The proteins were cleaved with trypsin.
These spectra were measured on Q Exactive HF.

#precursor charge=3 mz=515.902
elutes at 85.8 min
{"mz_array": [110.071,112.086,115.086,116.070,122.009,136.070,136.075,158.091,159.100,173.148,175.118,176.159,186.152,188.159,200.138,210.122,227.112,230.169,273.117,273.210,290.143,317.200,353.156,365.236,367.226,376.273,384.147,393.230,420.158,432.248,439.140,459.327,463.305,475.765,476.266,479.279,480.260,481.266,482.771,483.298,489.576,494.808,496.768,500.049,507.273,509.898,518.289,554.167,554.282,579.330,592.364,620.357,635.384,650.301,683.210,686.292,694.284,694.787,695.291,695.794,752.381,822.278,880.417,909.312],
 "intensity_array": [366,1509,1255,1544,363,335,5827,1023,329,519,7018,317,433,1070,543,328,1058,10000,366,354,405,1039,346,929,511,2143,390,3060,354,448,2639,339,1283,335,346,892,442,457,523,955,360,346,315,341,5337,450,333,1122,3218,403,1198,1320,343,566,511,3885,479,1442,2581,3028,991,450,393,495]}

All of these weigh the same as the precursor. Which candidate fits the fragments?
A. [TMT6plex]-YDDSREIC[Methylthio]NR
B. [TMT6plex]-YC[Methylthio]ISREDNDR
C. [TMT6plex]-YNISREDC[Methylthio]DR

C
Matching the b and y ions to the spectrum gives 3 for A, 4 for B and 13 for C.

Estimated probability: 99%
Peaks accounted for: R-NH3 immonium at 112.09, Y immonium at 136.08, y1-NH3 at 158.09, y1 at 175.12, intact tag at 230.17, y2-NH3 at 273.12, y2 at 290.14, a1 at 365.24, b1 at 393.23, y6^2 at 420.16, b5^2 at 432.25, y3 at 439.14, a2 at 479.28, b6^2 at 496.77, b2 at 507.27, parent-H2O^3 at 509.90, y4 at 554.17, b7^2 at 554.28, a3 at 592.36, b3 at 620.36, y5 at 683.21, b9^2 at 686.29, y6-NH3 at 822.28, y7-NH3 at 909.31